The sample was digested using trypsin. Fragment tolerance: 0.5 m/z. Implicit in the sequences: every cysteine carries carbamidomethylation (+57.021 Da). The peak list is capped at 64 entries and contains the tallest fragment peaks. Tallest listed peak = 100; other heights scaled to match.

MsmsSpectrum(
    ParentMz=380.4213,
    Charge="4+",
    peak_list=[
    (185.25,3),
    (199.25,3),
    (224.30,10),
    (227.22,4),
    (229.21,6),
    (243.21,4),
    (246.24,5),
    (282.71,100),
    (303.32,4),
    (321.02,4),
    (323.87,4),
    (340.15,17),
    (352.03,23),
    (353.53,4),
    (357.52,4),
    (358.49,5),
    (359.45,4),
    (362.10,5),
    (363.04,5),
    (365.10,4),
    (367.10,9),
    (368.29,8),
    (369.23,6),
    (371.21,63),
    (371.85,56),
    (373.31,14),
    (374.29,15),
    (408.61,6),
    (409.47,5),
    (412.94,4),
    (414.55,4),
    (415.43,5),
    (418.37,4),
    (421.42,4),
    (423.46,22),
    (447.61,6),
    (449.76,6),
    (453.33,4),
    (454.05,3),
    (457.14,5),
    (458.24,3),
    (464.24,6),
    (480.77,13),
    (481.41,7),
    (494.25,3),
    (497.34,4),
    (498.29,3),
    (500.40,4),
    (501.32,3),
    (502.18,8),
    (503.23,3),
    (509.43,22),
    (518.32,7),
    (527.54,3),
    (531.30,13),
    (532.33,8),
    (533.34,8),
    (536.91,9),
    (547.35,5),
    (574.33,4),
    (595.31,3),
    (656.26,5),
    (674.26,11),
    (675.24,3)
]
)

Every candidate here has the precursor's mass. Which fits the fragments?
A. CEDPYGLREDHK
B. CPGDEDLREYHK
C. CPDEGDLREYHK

Option C: CPDEGDLREYHK. How many b and y ions does each candidate match? 7 for A, 12 for B and 16 for C.

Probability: 0.99
Ion assignments:
* 224.30 = y3++
* 282.71 = y6+++
* 340.15 = y8+++
* 367.10 = y5++
* 373.31 = b3
* 423.46 = y6++
* 480.77 = y7++
* 502.18 = b4
* 503.23 = b4 13C
* 509.43 = y8++
* 531.30 = a5
* 536.91 = b9++
* 674.26 = b6
* 675.24 = b6 13C